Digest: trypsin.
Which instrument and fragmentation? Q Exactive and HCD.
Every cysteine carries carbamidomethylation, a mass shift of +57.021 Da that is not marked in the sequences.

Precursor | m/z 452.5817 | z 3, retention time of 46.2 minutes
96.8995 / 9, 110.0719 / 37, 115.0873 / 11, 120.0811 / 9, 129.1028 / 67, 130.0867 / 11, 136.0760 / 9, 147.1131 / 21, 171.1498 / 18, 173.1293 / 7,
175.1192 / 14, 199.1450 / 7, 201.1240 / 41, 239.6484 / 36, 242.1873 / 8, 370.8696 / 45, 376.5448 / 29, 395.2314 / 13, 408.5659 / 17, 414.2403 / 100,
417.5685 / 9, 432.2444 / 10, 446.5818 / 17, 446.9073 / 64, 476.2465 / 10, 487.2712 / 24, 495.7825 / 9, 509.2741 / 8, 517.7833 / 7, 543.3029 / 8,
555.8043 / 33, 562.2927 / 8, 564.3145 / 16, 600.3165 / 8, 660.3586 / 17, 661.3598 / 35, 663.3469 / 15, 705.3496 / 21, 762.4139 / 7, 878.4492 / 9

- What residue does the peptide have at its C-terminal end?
  R = arginine.

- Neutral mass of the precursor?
  Multiplying (m/z − 1.00728) by 3 gives a neutral mass of 1354.723 Da.

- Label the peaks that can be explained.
  110.0719 [immonium H], 120.0811 [immonium F], 175.1192 [y1], 201.1240 [a2], 239.6484 [y3^2], 376.5448 [y8^3], 414.2403 [y9^3], 446.5818 [prec-H2O^3], 446.9073 [prec-NH3^3], 487.2712 [y7-NH3^2], 495.7825 [y7^2], 517.7833 [b8^2], 555.8043 [y8-NH3^2], 564.3145 [y8^2], 878.4492 [b7]

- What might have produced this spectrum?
  DLHQRIDRFR
Certainty: 99%